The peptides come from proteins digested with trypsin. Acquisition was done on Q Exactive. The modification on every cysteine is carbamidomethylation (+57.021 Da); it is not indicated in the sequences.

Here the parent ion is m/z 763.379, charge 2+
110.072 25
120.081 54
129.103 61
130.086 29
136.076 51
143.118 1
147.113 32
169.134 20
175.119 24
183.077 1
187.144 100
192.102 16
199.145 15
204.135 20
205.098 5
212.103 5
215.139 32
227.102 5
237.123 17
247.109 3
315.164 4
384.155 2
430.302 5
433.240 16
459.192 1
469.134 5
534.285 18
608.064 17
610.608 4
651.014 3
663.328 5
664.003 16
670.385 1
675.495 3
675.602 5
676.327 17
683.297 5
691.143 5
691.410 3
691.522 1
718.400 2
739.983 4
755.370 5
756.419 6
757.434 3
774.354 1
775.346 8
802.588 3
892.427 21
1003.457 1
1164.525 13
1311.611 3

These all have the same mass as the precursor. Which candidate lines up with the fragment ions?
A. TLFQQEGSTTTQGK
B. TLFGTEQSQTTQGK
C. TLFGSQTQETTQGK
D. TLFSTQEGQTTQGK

Option C, TLFGSQTQETTQGK. Matches (b and y ions) = 6 for A, 6 for B, 8 for C and 6 for D.

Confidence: confident
Assigned peaks: 120.08 (imm(F)), 129.10 (y(1)-H2O), 130.09 (y(1)-NH3), 147.11 (y(1)), 187.14 (a(2)), 204.14 (y(2)), 205.10 (internal FG), 215.14 (b(2)), 315.16 (y(3)-NH3), 433.24 (y(4)), 534.29 (y(5)), 663.33 (y(6)), 774.35 (y(7)-NH3), 892.43 (y(8)), 1003.46 (y(9)-NH3), 1311.61 (y(12))